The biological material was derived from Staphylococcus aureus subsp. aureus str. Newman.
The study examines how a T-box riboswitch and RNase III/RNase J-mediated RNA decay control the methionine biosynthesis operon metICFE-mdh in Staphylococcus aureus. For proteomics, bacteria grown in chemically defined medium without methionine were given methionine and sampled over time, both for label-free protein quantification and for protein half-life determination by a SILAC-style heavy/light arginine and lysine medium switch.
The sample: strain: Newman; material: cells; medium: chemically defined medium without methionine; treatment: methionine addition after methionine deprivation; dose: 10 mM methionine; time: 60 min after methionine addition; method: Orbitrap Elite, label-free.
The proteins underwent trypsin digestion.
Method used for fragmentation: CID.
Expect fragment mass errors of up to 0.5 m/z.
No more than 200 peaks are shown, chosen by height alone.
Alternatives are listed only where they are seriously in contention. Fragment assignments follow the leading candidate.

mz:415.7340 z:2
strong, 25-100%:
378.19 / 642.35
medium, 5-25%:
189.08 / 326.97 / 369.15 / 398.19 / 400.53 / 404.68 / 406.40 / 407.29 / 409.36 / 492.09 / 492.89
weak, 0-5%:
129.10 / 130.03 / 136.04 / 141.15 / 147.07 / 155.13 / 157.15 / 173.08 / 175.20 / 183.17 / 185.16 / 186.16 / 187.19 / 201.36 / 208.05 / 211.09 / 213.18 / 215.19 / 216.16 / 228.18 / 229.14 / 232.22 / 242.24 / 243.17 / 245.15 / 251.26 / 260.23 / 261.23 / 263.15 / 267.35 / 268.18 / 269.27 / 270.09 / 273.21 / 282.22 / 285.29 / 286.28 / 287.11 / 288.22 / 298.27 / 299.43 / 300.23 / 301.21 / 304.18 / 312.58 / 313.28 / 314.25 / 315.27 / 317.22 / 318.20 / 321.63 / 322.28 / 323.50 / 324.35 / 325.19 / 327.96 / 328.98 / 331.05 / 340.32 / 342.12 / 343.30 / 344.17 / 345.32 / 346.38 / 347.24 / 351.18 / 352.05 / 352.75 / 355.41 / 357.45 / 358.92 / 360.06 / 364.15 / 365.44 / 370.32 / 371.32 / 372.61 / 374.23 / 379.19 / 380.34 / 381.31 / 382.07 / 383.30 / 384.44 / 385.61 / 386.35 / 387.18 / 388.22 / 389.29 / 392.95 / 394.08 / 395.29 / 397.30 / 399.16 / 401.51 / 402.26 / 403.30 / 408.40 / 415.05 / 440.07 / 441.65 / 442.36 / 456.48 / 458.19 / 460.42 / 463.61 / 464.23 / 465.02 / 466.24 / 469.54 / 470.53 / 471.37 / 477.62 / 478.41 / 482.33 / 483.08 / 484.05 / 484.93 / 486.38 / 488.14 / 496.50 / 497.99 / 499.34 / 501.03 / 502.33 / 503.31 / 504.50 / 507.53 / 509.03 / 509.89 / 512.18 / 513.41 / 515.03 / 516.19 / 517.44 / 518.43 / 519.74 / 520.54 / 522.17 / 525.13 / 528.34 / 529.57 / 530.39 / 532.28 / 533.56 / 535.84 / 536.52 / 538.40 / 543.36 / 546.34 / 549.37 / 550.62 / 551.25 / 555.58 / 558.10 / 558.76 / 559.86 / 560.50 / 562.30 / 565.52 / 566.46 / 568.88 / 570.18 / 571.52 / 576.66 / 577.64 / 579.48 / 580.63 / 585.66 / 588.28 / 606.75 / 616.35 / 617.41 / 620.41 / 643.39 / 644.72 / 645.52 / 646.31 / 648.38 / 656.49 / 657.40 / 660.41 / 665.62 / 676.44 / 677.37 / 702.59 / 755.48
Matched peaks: 189.08 (y2), 288.22 (y3), 546.34 (y5), 543.36 (b4), 642.35 (b5), 755.48 (b6), 378.19 (b6^2+), 397.30 (b3-NH3), 406.40 (precursor-H2O^2+), 643.39 (b5 isotope)
First choice: [Carbamidomethyl]-KVEEVLG
Confidence in the match: leaning, 75%
Also possible: K[Carbamidomethyl]VEEVLG [doubtful, 15%]
Localization is not certain.
Species: Staphylococcus aureus
Measured neutral mass: 829.453 Da